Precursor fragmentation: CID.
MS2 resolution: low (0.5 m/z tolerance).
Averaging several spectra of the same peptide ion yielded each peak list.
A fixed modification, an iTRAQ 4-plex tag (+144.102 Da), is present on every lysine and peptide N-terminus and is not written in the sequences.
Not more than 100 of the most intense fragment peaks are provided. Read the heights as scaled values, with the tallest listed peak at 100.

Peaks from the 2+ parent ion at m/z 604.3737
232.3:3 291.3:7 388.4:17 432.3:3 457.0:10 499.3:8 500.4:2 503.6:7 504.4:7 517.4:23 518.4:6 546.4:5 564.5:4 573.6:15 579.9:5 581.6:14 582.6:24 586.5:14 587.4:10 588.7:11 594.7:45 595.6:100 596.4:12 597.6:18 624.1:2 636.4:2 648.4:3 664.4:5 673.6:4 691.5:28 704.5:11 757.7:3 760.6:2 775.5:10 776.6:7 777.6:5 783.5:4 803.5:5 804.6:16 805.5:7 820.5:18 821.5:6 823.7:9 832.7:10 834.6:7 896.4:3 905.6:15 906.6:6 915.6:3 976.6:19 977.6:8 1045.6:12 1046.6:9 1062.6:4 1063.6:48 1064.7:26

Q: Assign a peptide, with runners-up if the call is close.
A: SATLFRPK (almost certain)

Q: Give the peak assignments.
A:
- 232.3: b1
- 291.3: y1
- 388.4: y2
- 499.3: b4-H2O
- 500.4: b4-H2O isotope
- 517.4: b4
- 518.4: b4 isotope
- 595.6: p-H2O^2+
- 636.4: a5
- 664.4: b5
- 691.5: y4
- 803.5: b6-NH3
- 804.6: y5
- 805.5: y5 isotope
- 820.5: b6
- 821.5: b6 isotope
- 905.6: y6
- 906.6: y6 isotope
- 976.6: y7
- 977.6: y7 isotope

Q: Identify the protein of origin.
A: Serine hydroxymethyltransferase 1, mitochondrial (SHM1, Q9SZJ5), residues 218 to 225.